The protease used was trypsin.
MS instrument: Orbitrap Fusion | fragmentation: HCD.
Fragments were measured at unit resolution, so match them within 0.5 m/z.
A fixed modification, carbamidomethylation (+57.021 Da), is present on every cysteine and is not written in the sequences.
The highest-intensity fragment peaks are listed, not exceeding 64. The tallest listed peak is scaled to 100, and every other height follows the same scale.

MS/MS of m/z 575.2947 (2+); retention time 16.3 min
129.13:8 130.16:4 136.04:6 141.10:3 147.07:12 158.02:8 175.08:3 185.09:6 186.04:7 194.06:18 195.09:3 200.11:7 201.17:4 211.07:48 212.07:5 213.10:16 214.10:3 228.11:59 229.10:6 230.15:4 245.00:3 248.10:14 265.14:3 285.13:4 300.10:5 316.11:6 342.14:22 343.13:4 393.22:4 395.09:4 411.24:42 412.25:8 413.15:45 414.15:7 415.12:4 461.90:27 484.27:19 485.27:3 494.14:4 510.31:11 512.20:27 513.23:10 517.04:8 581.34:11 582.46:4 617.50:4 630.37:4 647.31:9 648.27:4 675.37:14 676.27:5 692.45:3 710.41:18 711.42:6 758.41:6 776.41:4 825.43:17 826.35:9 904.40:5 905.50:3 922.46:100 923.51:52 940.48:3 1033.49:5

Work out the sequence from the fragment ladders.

Precursor m/z 575.2947 at 2+ works out to 1148.575 Da neutral mass.

The y ions, taken from the C-terminus, build up from water plus a proton (19.018):
y1 147.07: +128.05 = K/Q
y2 248.10: +101.03 = T
y3 411.24: +163.14 = Y
y4 510.31: +99.07 = V
y5 581.34: +71.03 = A
y6 710.41: +129.07 = E
y7 825.43: +115.02 = D
y8 922.46: +97.03 = P
From the last y ion to the whole peptide (MH+): 227.12 = a gap consistent with A + R, or K/Q + V, or L/I + N

These steps get as far as <gap 227.12>PDEAVYT(K/Q), leaving the gaps open.

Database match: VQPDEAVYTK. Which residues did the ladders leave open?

227.12 = VQ (calculated 227.127)
Peptide mass: 1148.571 Da (calculated).

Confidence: 99%
Peak annotations:
* 129.13 = y1-H2O
* 136.04 = Imm-Y
* 147.07 = y1
* 200.11 = a2
* 211.07 = b2-NH3
* 228.11 = b2
* 248.10 = y2
* 393.22 = y3-H2O
* 411.24 = y3
* 413.15 = y7²⁺
* 461.90 = y8²⁺
* 510.31 = y4
* 581.34 = y5
* 582.46 = y5 iso1
* 692.45 = y6-H2O
* 710.41 = y6
* 825.43 = y7
* 826.35 = y7 iso1
* 904.40 = y8-H2O
* 922.46 = y8
* 923.51 = y8 iso1
* 1033.49 = y9-NH3